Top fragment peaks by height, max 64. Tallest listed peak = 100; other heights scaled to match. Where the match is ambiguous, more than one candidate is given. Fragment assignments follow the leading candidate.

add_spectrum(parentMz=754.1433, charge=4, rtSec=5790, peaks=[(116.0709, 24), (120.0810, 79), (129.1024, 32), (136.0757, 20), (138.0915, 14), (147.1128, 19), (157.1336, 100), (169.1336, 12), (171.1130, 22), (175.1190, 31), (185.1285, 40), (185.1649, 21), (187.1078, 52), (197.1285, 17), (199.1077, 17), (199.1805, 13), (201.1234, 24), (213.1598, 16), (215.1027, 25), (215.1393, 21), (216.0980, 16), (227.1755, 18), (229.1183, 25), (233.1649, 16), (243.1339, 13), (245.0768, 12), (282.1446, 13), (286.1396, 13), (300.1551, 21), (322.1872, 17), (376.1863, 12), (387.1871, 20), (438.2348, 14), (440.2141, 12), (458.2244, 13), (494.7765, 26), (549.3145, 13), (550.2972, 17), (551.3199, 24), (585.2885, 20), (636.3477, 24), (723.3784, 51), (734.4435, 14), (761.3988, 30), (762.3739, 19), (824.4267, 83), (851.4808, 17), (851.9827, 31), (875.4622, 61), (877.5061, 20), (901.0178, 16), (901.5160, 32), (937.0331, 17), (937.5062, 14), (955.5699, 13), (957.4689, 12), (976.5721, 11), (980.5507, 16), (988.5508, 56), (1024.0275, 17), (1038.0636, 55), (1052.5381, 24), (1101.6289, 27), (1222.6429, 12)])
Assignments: 175.1190 (y1 +R) | 322.1872 (y2 +F) | 549.3145 (y4 +NI) | 636.3477 (y5 +S) | 723.3784 (y6 +S) | 824.4267 (y7 +T) | 937.5062 (y8 +I) | 1052.5381 (y9 +D) | 1222.6429 (y11 +GL) | 761.3988 (y14^2+ +PTT) | 185.1285 (b2 +AL) | 550.2972 (b5 +IHD) | 762.3739 (b7 +PD) | 875.4622 (b8 +I) | 438.2348 (b8^2+) | 988.5508 (b9 +I) | 494.7765 (b9^2+) | 1101.6289 (b10 +L) | 551.3199 (b10^2+) | 157.1336 (a2) | 171.1130 (internal-GL) | 197.1285 (internal-IT-H2O) | 199.1077 (internal-PT) | 199.1805 (internal-LI-CO) | 201.1234 (internal-DI-CO) | 215.1393 (internal-IT) | 227.1755 (internal-LI) | 229.1183 (internal-DI) | 245.0768 (internal-DE) | 282.1446 (internal-PTT-H2O) | 286.1396 (internal-GLD) | 300.1551 (internal-PTT) | 376.1863 (internal-LFD) | 387.1871 (internal-TGLD) | 585.2885 (internal-PTTGLD) | 120.0810 (F immonium)
Ranking:
  ALIHDPDIILFDEPTTGLDITSSNIFR (99%)
Molecular formula: C136H213N33O44
Calculated monoisotopic mass: 3012.5444 Da
Explained intensity: 64%
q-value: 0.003
Protein: ABC transporter ATP-binding protein NatA (natA, P46903)
Protein's organism: Bacillus subtilis
Neutral mass: 3012.544 Da
Order not shown by the fragments: A1-L2, I3-D5, P6-D7, F11-E13, P14-T16, G17-L18, N24-I25

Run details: Material from Bacillus subtilis subsp. subtilis str. 168 was analysed. The sample: strain: 168; material: cell debris (insoluble fraction); treatment: in-cell crosslinking with DSSO; fraction: SCX 2, SEC 7. Proteolytic enzyme: trypsin. The mass spectrometer used for acquisition was Q Exactive HF.